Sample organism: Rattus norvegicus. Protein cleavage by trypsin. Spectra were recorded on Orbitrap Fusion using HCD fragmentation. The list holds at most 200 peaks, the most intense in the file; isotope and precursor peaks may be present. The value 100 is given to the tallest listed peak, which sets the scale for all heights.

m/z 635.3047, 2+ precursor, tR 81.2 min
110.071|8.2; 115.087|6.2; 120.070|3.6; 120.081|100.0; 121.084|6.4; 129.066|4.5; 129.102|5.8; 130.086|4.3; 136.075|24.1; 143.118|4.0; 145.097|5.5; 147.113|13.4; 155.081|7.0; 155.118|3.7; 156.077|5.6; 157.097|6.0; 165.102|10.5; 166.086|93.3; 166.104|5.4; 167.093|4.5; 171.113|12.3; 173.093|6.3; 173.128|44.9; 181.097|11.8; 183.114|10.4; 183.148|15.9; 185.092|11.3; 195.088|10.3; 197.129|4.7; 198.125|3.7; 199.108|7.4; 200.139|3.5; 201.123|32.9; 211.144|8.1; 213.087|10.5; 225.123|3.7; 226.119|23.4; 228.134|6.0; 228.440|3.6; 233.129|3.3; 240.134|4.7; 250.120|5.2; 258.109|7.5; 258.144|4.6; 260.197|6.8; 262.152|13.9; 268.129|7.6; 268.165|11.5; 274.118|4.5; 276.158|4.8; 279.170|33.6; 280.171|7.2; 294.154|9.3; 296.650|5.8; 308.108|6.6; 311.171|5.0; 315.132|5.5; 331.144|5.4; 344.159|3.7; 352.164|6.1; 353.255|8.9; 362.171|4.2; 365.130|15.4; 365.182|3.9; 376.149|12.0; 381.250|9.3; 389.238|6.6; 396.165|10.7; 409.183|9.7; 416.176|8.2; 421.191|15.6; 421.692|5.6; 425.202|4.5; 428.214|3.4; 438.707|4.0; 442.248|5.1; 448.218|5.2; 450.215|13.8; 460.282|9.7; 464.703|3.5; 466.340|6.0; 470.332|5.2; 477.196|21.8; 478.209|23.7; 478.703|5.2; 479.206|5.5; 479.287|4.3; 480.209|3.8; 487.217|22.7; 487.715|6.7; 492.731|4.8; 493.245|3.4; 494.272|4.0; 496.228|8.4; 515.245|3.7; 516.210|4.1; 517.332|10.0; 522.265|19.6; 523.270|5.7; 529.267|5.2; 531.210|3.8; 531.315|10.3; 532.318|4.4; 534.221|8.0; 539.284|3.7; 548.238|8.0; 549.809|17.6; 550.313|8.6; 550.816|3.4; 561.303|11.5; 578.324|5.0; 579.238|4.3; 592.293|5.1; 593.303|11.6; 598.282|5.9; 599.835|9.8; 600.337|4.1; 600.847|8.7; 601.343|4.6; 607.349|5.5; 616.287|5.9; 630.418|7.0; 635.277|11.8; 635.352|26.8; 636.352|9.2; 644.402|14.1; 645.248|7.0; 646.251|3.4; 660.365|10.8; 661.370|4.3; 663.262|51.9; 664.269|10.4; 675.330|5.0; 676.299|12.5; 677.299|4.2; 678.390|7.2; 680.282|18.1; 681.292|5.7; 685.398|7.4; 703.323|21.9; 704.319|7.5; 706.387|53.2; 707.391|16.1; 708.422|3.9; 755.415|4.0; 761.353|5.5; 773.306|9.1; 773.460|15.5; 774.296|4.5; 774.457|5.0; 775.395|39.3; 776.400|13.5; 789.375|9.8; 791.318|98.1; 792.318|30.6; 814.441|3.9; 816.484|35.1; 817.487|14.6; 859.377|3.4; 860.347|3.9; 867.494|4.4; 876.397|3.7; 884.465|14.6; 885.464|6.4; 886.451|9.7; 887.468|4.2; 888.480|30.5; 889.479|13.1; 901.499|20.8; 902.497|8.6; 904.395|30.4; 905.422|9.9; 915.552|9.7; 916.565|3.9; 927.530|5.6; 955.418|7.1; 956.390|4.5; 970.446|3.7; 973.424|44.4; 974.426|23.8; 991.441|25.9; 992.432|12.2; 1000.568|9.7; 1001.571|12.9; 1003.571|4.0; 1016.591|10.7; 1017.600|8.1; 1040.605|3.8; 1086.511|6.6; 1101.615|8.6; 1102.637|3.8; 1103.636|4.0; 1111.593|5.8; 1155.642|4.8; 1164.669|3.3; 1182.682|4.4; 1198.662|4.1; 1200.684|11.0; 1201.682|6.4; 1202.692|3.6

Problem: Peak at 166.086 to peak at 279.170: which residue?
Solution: The residue matching the gap of 113.084 is leucine or isoleucine (L/I), residue mass 113.084.

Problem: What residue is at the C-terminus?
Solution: The residue is phenylalanine (F).

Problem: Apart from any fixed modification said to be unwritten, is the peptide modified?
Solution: The answer is no.

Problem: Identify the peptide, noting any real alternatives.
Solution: DPYTGEQISLF
Certainty: very strong, 99%
Next best: none in contention

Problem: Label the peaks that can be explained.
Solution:
F immonium 120.08
F immonium M+1 121.08
Y immonium 136.08
y1 166.09
a2 185.09
b2 213.09
y2 279.17
y2 M+1 280.17
internal-GEQ 315.13
internal-PYT-H2O 344.16
internal-PYT 362.17
b3 376.15
internal-TGEQ 416.18
internal-GEQI 428.21
b4 477.20
y4 479.29
b5-H2O 516.21
b5 534.22
internal-PYTGE 548.24
y5 607.35
b6-H2O 645.25
b6-H2O M+1 646.25
b6 663.26
b6 M+1 664.27
b7-H2O 773.31
b7-NH3 774.30
y7-H2O 775.40
y7-H2O M+1 776.40
b7 791.32
b7 M+1 792.32
b8 904.40
b9-H2O 973.42
b9-H2O M+1 974.43
b9 991.44
b10-H2O 1086.51

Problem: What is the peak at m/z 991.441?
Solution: The peak at m/z 991.441 belongs to b9, i.e. the first 9 residues (DPYTGEQIS), charge 1+.

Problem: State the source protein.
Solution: Plectin (Plec, P30427), residues 2919 to 2929 (not unique: other genes encoding it, 2).